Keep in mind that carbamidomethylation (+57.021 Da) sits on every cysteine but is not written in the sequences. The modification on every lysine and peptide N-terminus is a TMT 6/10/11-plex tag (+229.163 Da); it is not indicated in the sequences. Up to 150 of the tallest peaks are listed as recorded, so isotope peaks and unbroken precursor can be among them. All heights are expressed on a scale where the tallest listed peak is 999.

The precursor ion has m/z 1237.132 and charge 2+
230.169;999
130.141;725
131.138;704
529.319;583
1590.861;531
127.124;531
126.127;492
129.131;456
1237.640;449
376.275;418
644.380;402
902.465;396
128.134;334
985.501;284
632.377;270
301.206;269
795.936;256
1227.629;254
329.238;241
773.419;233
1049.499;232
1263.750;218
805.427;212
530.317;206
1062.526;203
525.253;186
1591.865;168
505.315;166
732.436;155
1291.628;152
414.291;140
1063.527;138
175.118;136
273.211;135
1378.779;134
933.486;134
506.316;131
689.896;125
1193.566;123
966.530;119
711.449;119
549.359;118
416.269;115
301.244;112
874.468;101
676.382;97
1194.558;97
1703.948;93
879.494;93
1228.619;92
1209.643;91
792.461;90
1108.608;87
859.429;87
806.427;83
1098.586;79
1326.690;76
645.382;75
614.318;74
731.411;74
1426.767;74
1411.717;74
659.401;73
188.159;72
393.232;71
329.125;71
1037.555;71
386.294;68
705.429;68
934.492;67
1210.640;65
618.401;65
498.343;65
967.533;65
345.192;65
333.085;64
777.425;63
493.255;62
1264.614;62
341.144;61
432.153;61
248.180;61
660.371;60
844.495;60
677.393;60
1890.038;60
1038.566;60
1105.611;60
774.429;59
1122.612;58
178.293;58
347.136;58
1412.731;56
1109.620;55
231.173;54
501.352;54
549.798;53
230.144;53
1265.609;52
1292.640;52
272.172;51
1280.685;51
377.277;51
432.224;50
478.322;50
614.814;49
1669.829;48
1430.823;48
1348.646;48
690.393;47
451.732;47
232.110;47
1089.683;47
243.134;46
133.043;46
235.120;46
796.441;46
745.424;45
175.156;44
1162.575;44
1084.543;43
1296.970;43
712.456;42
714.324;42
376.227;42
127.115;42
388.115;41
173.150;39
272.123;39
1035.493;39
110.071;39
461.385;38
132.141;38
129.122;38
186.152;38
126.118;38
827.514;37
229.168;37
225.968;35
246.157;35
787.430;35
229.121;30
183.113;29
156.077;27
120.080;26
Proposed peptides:
  ALDFEQEMATAASSSSLEK (99%)
Formula: C100[13C]8H175N23[15N]2O38S; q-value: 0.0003
Fragment matches: 120.080: imm(F) | 126.118: reporter ion | 126.127: reporter ion | 127.124: reporter ion | 128.134: reporter ion | 129.131: reporter ion | 130.141: reporter ion | 131.138: reporter ion | 132.141: reporter ion M+1 | 230.169: intact tag | 231.173: intact tag M+1 | 273.211: a1 | 301.206: b1 | 376.275: y1 | 377.277: y1 M+1 | 386.294: a2 | 414.291: b2 | 505.315: y2 | 529.319: b3 | 618.401: y3 | 676.382: b4 | 705.429: y4 | 787.430: b5-H2O | 792.461: y5 | 805.427: b5 | 806.427: b5 M+1 | 879.494: y6 | 933.486: b6 | 934.492: b6 M+1 | 966.530: y7 | 967.533: y7 M+1 | 1037.555: y8 | 1038.566: y8 M+1 | 1062.526: b7 | 1063.527: b7 M+1 | 1108.608: y9 | 1109.620: y9 M+1 | 1193.566: b8 | 1209.643: y10 | 1210.640: y10 M+1 | 1264.614: b9 | 1265.609: b9 M+1 | 1280.685: y11 | 1348.646: b10-NH3 | 1411.717: y12 | 1412.731: y12 M+1

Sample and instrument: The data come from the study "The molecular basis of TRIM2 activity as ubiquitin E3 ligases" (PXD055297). Species listed for the study: Homo sapiens and Mus musculus. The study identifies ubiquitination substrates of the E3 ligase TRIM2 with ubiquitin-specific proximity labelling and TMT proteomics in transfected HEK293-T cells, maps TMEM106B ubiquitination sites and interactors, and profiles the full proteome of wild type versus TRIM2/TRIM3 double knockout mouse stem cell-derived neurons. Recorded for this sample: method: TMT isobaric labelling, high pH reversed-phase fractionation, nanoLC-MS/MS DDA; fraction: fraction 11. Digestion was done with trypsin. The technique used to fragment the peptides was HCD.